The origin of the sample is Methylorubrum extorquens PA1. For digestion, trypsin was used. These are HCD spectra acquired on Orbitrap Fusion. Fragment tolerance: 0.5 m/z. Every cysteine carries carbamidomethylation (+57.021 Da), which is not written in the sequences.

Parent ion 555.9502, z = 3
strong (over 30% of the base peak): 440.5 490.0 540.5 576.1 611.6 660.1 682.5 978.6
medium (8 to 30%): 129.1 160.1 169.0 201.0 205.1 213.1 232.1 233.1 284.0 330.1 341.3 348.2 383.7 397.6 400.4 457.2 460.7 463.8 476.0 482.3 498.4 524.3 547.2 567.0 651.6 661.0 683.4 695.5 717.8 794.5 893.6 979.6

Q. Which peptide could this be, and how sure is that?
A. MTDPAATPAQPKPNAR
Estimated confidence: confident

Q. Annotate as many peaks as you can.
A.
| m/z | ion |
|---|---|
| 205.1 | a2+ |
| 233.1 | b2+ |
| 330.1 | b3-H2O+ |
| 348.2 | b3+ |
| 440.5 | y13+++ |
| 457.2 | y4+ |
| 490.0 | y9++ |
| 540.5 | y10++ |
| 567.0 | y11-H2O++ |
| 576.1 | y11++ |
| 611.6 | y12++ |
| 660.1 | y13++ |
| 682.5 | y6+ |
| 683.4 | y6+ isotope |
| 717.8 | y14++ |
| 978.6 | y9+ |
| 979.6 | y9+ isotope |

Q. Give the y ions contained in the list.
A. y4, y6, y9, y10, y11, y12, y13 and y14.

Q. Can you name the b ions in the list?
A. b2 and b3.

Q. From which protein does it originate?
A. NusB/RsmB/TIM44 domain-containing protein (TK0001_2575, A0A2N9AP83), residues 1 to 16; it is shared, with other genes numbering 1.

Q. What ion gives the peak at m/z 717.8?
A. The peak at m/z 717.8 belongs to y14++, i.e. the last 14 residues (DPAATPAQPKPNAR), charge 2+.